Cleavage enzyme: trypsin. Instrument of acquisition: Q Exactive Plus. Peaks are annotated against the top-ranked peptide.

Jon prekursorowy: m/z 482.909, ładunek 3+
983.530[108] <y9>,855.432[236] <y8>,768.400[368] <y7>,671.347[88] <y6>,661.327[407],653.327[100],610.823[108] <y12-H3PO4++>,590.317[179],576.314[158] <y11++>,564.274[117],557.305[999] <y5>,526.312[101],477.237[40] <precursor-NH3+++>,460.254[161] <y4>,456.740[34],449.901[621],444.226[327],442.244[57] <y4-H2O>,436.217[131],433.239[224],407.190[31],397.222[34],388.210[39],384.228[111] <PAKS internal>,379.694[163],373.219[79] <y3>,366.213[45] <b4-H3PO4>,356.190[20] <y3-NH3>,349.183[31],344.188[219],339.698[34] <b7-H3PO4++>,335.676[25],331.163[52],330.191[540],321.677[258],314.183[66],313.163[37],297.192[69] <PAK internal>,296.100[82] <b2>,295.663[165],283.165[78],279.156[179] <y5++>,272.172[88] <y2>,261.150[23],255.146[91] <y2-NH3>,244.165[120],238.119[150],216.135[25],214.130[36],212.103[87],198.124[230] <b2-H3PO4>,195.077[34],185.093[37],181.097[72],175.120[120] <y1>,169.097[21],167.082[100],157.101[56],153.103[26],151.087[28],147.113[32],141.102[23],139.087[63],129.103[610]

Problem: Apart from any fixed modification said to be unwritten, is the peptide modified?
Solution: Yes, it carries phosphorylation on S2.

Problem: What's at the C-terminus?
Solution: Arginine [R].

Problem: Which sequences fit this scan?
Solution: KS[+79.9663]PAKSPNPSTPR
Certainty: 99%

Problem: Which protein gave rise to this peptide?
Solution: Ribosomal L1 domain-containing protein 1 (RSL1D1, O76021), residues 391 to 403.

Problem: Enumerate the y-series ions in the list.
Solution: y1, y2, y3, y4, y5, y6, y7, y8, y9 and y11.

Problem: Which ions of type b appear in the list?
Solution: b2.

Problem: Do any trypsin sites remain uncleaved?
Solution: 2 left uncut: after K1 and K5.